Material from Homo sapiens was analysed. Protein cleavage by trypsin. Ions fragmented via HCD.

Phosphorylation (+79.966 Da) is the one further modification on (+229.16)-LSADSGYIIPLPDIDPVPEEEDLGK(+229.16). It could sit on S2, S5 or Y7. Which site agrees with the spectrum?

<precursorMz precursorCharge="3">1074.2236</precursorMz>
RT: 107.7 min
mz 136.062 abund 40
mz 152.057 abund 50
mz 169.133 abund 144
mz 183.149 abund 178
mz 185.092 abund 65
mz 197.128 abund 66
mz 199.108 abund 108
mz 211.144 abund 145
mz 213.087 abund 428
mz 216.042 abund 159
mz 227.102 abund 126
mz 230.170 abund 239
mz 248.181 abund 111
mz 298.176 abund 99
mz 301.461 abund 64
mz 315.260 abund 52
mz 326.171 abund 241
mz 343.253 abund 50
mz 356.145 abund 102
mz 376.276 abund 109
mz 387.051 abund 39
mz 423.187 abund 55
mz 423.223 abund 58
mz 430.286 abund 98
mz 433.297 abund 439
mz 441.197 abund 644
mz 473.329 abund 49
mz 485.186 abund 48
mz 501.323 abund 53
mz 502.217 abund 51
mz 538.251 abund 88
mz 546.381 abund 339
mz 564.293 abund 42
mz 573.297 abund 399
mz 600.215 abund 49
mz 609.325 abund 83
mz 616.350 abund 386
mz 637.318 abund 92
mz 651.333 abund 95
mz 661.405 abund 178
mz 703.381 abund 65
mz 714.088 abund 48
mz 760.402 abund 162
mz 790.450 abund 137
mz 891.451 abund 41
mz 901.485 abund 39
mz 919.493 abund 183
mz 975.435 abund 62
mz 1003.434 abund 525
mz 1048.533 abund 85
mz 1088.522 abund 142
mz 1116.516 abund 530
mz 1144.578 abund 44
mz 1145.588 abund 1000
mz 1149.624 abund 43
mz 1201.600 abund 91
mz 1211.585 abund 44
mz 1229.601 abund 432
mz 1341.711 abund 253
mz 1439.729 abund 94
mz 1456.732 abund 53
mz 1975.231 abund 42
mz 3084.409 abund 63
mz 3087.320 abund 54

Y7 bears the modification, and the peptide is (+229.16)-LSADSGY(+79.97)IIPLPDIDPVPEEEDLGK(+229.16). Looking at b5 at 703.381 and b6 at 760.402, the match is with Y7, not with S5. The ion evidence from b2 at 430.286, b4 at 616.350 and b6 at 760.402 matches a modified Y7 and not a modification on S2.

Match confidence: fairly confident
Marked peaks: 376.276 y1 | 433.297 y2 | 546.381 y3 | 661.405 y4 | 790.450 y5 | 919.493 y6 | 1048.533 y7 | 1145.588 y8 | 573.297 y8^2 | 1341.711 y10 | 1456.732 y11 | 891.451 y14^2 | 343.253 b1 | 430.286 b2 | 501.323 b3 | 616.350 b4 | 703.381 b5 | 760.402 b6 | 1003.434 b7 | 1116.516 b8 | 1229.601 b9 | 1439.729 b11 | 901.485 y6-18 | 564.293 y8-18^2 | 1211.585 b9-18 | 315.260 a1 | 473.329 a3 | 975.435 a7 | 1088.522 a8 | 1201.600 a9 | 169.133 internal PV-28 | 183.149 internal IP-28 | 185.092 internal PD-28 | 197.128 internal PV | 199.108 internal PE-28 | 211.144 internal IP | 213.087 internal PD | 227.102 internal PE | 326.171 internal LPD | 356.145 internal PEE | 423.223 internal PLPD | 441.197 internal PDID | 485.186 internal PEEE | 538.251 internal PDIDP | 600.215 internal PEEED | 637.318 internal PDIDPV | 651.333 internal PLPDID | 216.042 Y(ph) immonium | 230.170 cleaved tag